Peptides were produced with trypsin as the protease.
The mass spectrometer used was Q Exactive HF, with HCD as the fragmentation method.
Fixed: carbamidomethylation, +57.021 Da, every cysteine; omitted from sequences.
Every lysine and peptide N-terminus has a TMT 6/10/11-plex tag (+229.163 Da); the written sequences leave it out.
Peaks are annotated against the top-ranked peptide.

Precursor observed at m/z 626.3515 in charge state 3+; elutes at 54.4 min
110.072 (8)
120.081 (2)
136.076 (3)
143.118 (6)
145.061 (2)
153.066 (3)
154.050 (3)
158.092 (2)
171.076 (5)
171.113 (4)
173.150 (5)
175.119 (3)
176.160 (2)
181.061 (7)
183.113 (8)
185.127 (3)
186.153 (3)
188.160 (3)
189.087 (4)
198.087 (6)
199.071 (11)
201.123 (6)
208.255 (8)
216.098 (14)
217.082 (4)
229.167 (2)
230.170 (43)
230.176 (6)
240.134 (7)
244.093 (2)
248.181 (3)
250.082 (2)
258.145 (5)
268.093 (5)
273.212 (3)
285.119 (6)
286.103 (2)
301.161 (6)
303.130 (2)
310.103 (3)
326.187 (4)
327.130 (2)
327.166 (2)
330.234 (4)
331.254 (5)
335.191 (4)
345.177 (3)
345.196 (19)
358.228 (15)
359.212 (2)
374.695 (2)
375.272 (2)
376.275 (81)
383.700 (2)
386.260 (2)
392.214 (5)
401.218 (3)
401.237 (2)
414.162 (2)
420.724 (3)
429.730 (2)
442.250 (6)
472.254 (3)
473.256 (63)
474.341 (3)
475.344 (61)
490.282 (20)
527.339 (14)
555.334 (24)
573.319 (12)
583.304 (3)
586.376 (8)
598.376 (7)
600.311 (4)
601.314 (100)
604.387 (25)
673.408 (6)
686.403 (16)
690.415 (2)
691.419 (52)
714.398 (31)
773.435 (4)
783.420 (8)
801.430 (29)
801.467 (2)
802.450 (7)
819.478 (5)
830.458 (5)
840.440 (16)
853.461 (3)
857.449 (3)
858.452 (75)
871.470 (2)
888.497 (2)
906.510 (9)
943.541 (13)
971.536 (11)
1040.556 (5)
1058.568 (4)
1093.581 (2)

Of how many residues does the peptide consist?
Peptide length = 13 residues.

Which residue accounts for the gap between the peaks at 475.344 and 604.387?
Between the peaks lies a gap of 129.043, matching glutamate (E), for which the residue mass is 129.043.

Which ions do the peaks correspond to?
m/z 601.314: b3
m/z 376.275: y1
m/z 858.452: b6
m/z 473.256: b2
m/z 475.344: y2
m/z 691.419: y4
m/z 230.170: whole tag
m/z 714.398: b4
m/z 801.430: b5
m/z 604.387: y3
m/z 686.403: a4
m/z 840.440: b6-H2O
m/z 358.228: b1
m/z 216.098: internal SQ
m/z 943.541: a7
m/z 573.319: a3
m/z 199.071: internal SE-H2O
m/z 971.536: b7
m/z 906.510: y6
m/z 586.376: y3-H2O
m/z 183.113: internal IS-H2O
m/z 783.420: b5-H2O
m/z 802.450: y5-NH3
m/z 240.134: internal ISG-H2O
m/z 285.119: internal SQS-H2O
m/z 198.087: internal SQ-H2O
m/z 143.118: internal GL-CO
m/z 201.123: internal IS
m/z 673.408: y4-H2O
m/z 830.458: a6
m/z 258.145: internal ISG
m/z 819.478: y5
m/z 1040.556: b8-H2O
m/z 330.234: a1
m/z 773.435: a5
m/z 217.082: internal SE
m/z 171.113: internal GL
m/z 1058.568: b8
m/z 189.087: internal SE-CO
m/z 583.304: b3-H2O
m/z 345.177: internal SGLS
m/z 244.093: internal DQ
m/z 303.130: internal SQS
m/z 145.061: internal SG
m/z 888.497: y6-H2O
m/z 801.467: y5-H2O
m/z 401.237: y5-H2O 2+

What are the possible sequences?
QDQISGLSQSEVK
Reliability: almost certain, 99%

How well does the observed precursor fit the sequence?
Since the calculated m/z is 626.3509, the error works out to +1.0 ppm.

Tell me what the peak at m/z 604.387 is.
Assignment for m/z 604.387: y3, i.e. the last 3 residues (EVK), charge 1+.

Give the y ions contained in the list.
y1, y2, y3, y4, y5 and y6.

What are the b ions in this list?
b1, b2, b3, b4, b5, b6, b7 and b8.